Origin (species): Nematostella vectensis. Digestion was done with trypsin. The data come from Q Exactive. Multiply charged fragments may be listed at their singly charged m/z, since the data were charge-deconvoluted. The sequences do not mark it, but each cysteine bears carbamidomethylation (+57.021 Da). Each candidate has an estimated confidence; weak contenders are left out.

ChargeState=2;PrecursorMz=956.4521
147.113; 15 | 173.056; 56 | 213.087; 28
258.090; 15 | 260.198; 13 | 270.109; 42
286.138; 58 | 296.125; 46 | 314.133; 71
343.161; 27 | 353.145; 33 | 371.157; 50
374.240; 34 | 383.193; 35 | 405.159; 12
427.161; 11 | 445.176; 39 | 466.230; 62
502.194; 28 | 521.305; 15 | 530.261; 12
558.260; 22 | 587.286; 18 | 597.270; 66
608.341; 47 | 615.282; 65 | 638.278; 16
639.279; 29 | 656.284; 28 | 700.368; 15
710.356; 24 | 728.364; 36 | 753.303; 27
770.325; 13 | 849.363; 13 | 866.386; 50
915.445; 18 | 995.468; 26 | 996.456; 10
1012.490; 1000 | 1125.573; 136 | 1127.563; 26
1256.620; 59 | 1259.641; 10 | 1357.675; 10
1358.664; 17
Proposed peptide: [Carbamyl]-EIGPDTMIPCFSFNLK (0.90)
Formula: C85H130N20O26S2; Precursor mass error: -0.5 ppm; Intensity explained: 78%; Cleavages seen: 13 of 15; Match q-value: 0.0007; Precursor neutral mass: 1910.890 Da; Residues whose order the peaks leave open: P4-D5, C10-F11
Ions assigned: 147.113 y1 | 260.198 y2 | 374.240 y3 | 521.305 y4 | 608.341 y5 | 915.445 y7 | 1012.490 y8 | 1125.573 y9 | 1256.620 y10 | 1357.675 y11 | 173.056 b1 | 286.138 b2 | 343.161 b3 | 656.284 b6 | 995.468 y8-NH3 | 638.278 b6-H2O | 213.087 internal PD | 258.090 internal PC | 270.109 internal GPD | 296.125 internal PDT-H2O | 314.133 internal PDT | 371.157 internal GPDT | 383.193 internal IGPD | 405.159 internal PCF | 445.176 internal PDTM | 558.260 internal PDTMI | 753.303 internal PCFSFN